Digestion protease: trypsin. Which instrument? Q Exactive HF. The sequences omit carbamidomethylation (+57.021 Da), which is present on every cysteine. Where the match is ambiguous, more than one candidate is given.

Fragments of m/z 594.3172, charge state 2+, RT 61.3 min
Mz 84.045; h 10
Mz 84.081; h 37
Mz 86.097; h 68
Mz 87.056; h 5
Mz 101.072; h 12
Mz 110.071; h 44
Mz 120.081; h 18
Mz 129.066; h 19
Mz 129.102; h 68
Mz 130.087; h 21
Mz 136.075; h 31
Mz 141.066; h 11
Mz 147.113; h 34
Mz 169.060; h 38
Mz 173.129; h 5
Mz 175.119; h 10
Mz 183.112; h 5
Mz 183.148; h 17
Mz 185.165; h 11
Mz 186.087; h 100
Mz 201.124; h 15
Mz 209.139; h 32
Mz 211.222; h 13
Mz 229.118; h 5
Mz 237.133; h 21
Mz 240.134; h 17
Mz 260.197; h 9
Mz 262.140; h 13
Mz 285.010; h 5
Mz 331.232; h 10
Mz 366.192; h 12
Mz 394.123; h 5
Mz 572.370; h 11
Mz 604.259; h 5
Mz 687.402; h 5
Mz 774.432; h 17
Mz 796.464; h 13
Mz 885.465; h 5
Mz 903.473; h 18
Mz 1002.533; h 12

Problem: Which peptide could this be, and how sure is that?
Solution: GQVESDLQALK, 0.99

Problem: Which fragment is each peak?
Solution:
186.09 → b2
86.10 → immonium L/I
129.10 → y1-H2O
169.06 → b2-NH3
84.08 → immonium K-NH3
147.11 → y1
130.09 → y1-NH3
903.47 → y8
774.43 → y7
201.12 → internal-VE-CO
1002.53 → y9
101.07 → immonium Q
572.37 → y5
331.23 → y3
84.05 → immonium E-H2O
260.20 → y2
885.47 → y8-H2O
229.12 → internal-VE
687.40 → y6

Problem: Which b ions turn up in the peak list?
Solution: b2.

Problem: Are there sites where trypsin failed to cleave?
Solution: There are none.

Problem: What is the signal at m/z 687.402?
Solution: The ion at m/z 687.402 is y6, corresponding to the last 6 residues (DLQALK), charge 1+.

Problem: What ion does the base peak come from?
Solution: m/z 186.087 is due to b2, that is, the first 2 residues (GQ), charge 1+.